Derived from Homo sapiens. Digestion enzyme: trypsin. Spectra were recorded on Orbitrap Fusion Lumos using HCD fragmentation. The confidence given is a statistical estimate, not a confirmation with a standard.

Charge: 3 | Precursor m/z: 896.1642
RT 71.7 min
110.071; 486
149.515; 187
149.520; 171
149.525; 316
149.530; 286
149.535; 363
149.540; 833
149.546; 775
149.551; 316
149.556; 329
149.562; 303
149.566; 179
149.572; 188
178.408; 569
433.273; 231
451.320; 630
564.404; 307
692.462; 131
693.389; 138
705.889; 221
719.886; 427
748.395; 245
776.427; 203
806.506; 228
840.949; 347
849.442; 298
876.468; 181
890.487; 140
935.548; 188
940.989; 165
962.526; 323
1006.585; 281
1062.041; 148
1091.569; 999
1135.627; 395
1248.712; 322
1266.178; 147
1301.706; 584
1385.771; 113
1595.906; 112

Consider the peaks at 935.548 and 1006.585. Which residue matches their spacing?
Gap: 71.037 | Match: alanine (A) | Residue mass: 71.037

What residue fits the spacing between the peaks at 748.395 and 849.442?
The two peaks differ by 101.047; this matches threonine (T), residue mass 101.048.

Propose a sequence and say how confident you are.
[TMTpro]-QWETLEPLHLEAENQIK[TMTpro]
Estimated confidence: 0.99
Other contenders: none found

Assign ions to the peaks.
Imm-H = 110.071; b(1) = 433.273; y(1) = 451.320; y(2) = 564.404; y(3) = 692.462; y(9)(2+) = 693.389; b(9)(2+) = 719.886; b(3) = 748.395; b(10)(2+) = 776.427; y(4) = 806.506; b(11)(2+) = 840.949; b(4) = 849.442; b(12)(2+) = 876.468; prec-NH3(3+) = 890.487; y(5) = 935.548; b(13)(2+) = 940.989; b(5) = 962.526; y(6) = 1006.585; b(15)(2+) = 1062.041; b(6) = 1091.569; y(7) = 1135.627; y(8) = 1248.712; b(8) = 1301.706; y(9) = 1385.771; y(11) = 1595.906

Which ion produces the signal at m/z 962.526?
m/z 962.526 is due to b(5), that is, the first 5 residues (QWETL), charge 1+.

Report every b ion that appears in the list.
b1, b3, b4, b5, b6, b8, b9, b10, b11, b12, b13 and b15.

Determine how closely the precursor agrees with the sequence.
The computed m/z is 896.1614; the error is therefore +3.1 ppm.

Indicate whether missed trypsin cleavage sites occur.
It has none.